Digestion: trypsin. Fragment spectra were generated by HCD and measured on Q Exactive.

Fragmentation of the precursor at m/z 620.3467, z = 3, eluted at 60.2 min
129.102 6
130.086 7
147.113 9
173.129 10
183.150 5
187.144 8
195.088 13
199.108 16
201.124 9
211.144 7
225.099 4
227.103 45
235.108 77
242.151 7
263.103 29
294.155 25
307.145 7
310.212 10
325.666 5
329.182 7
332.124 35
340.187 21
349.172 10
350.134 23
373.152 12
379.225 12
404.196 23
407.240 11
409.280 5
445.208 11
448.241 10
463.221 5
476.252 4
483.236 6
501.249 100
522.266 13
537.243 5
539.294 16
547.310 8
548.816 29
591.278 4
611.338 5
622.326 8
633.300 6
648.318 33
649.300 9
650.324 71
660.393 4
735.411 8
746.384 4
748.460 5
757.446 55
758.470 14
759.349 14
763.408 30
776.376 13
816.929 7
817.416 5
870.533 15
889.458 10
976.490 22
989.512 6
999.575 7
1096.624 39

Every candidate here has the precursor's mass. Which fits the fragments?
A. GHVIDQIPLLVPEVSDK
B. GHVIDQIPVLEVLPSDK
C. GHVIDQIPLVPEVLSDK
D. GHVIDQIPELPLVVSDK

The answer is D, GHVIDQIPELPLVVSDK. Totals of matched b and y ions: 13 for A, 12 for B, 12 for C and 19 for D.

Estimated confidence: 99%
Interpreted peaks:
b6 650.32
y7 757.45
y10 1096.62
b7 763.41
y10 2+ 548.82
b3 294.16
int(IPE) 340.19
y8 870.53
b5 522.27
b2 195.09
y7 2+ 379.23
b4 407.24
y3 349.17
y4 448.24
int(PLV) 310.21
y1 147.11
a7 735.41
a6 622.33
y5 547.31
y9 999.58
y1-NH3 130.09
y1-H2O 129.10
b9 989.51
b6-NH3 633.30
b6 2+ 325.67
int(PLVV) 409.28
int(PLVVSD) 611.34
y6 660.39
b7-NH3 746.38
Likely interfering peptide: DFSLQFPPC[+57.0215]K (2+, m/z 619.80): b2 263.10, y2 307.15, b3 350.13, y3 404.20, b4 463.22, y4 501.25, b5 591.28, y5 648.32, y6 776.38, y7 889.46, y8 976.49